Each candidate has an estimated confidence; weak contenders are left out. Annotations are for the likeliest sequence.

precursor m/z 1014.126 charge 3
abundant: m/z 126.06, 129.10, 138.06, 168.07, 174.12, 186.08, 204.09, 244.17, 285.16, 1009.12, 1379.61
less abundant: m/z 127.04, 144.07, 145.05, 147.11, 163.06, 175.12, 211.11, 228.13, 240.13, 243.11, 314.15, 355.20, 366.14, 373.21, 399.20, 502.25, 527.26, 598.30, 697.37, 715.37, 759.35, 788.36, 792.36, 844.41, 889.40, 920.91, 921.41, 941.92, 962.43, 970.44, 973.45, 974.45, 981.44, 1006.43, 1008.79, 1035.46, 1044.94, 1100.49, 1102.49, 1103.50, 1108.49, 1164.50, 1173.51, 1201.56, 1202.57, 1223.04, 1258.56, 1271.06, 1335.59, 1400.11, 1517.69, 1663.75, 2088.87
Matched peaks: a1 129.10; y2 244.17; b2 285.16; y9 isotope 1103.50; y9 1102.49; b5 598.30; y8 isotope 974.45; y3-H2O 355.20; y4 502.25; b3 399.20; internal NQA 314.15; y8 973.45; b4 527.26; y3 373.21; y7 844.41; y10 1201.56; y1 147.11; y6 715.37; b6 697.37
Possible identities:
1. [Carbamidomethyl]-VQNQAVEKPAENDDDEVEEENVEEPK (0.70)
2. other (0.30)
Measured neutral mass: 3039.356 Da

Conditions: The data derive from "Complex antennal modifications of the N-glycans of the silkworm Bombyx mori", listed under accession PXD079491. The sample was sourced from Bombyx mori. The study characterises the N-glycome and N-glycoproteome of the silkworm Bombyx mori larvae and pupae, including virus-susceptible and virus-resistant strains, and finds glucuronylated and phosphorylcholine-modified glycans. The deposited run is a HILIC-enriched tryptic glycopeptide sample used to identify which proteins carry these glycans. Conditions of this sample: extract: HILIC glycopeptide enrichment, trypsin in-solution digest. Digestion: trypsin. Instrument: Q Exactive HF; fragmentation: HCD.